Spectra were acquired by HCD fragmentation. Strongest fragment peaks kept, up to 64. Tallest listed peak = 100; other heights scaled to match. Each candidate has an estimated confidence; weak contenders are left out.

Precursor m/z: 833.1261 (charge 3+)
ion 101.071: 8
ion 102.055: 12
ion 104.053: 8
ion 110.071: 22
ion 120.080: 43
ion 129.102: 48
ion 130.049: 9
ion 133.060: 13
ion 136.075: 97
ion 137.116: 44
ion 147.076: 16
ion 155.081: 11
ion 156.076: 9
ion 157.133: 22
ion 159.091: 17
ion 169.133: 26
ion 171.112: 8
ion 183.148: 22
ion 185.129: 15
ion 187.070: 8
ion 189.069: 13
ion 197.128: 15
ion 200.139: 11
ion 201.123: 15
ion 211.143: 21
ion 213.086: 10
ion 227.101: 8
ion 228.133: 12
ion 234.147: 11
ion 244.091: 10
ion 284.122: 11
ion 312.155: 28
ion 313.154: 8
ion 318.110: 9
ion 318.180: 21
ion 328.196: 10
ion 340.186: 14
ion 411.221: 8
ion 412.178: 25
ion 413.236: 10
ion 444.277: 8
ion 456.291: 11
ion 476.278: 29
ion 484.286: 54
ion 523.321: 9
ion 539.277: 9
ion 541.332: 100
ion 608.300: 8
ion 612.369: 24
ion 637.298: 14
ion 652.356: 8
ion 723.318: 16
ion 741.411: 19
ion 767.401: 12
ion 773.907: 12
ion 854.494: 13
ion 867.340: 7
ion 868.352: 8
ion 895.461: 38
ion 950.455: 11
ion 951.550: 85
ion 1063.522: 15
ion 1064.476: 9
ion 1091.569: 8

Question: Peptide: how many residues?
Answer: 25 residues in total.

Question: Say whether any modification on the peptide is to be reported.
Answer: No, nothing to report.

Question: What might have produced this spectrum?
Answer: KAGAGVPGEQPVDLNLPLEAPPISK
How sure: 99%
Lower-ranked matches: none found

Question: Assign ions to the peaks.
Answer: 541.332 = y5, 951.550 = y9, 484.286 = b6, 129.102 = y1-18, 120.080 = b3-18^2, 895.461 = b10, 476.278 = y9^2, 312.155 = int(PVD), 412.178 = int(PGEQ), 612.369 = y6, 741.411 = y7, 340.186 = int(PLE), 854.494 = y8, 102.055 = imm. E, 767.401 = b9, 773.907 = b16^2, 228.133 = int(AGV), 456.291 = a6, 284.122 = int(PGE), 200.139 = b2, 234.147 = y2, 328.196 = b4, 539.277 = int(PVDLN), 523.321 = y5-18, 101.071 = imm. Q, 444.277 = y4, 608.300 = int(PGEQPV), 1091.569 = b12, 411.221 = int(PLEA)

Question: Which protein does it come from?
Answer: Protein AHNAK2 (AHNAK2, Q8IVF2), residues 5438 to 5462.